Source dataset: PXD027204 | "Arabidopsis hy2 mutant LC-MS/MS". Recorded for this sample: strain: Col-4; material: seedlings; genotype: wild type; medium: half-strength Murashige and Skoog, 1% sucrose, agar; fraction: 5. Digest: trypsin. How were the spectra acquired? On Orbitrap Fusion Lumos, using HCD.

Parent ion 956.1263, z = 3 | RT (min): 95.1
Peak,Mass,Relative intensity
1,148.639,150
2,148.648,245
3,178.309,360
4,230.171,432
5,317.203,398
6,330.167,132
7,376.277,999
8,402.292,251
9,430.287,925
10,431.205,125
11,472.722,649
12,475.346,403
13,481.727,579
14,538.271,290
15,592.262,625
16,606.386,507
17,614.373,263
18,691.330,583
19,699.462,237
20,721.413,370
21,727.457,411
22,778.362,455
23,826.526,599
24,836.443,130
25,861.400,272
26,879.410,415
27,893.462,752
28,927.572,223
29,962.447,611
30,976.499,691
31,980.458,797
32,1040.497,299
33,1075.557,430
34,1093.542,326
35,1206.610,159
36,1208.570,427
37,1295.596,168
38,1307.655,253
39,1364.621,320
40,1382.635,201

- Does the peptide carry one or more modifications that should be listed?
  Yes. Modification list: a TMT 6/10/11-plex tag on the N-terminus, carbamidomethylation on C1, oxidation on M16 and a TMT 6/10/11-plex tag on K22.

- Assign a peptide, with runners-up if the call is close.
  [+229.1629]-C[+57.0215]SDVSTTIDSSLTMVM[+15.9949]GDDMVK[+229.1629] (high, 95%)

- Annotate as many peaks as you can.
  376.28: y1
980.46: b7
893.46: y6
976.50: y7-CH4SO
592.26: b3
962.45: b7-H2O
691.33: b4
606.39: y3
778.36: b5
230.17: cleaved tag
1208.57: b9
879.41: b6
475.35: y2
721.41: y4
1093.54: b8
1364.62: b11-H2O
1040.50: y7
861.40: b6-H2O
1307.66: y10-CH4SO
1382.64: b11
1295.60: b10
1206.61: y9-CH4SO
330.17: internal TID
836.44: y5

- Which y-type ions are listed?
  y1, y2, y3, y4, y5, y6 and y7.

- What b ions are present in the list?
  b3, b4, b5, b6, b7, b8, b9, b10 and b11.

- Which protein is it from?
  Glyceraldehyde-3-phosphate dehydrogenase GAPB, chloroplastic (GAPB, P25857), residues 371 to 392 (other genes whose proteins hold it: 2).

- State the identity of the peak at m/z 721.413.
  That's y4 at m/z 721.413, in other words the last 4 residues (DMVK), charge 1+.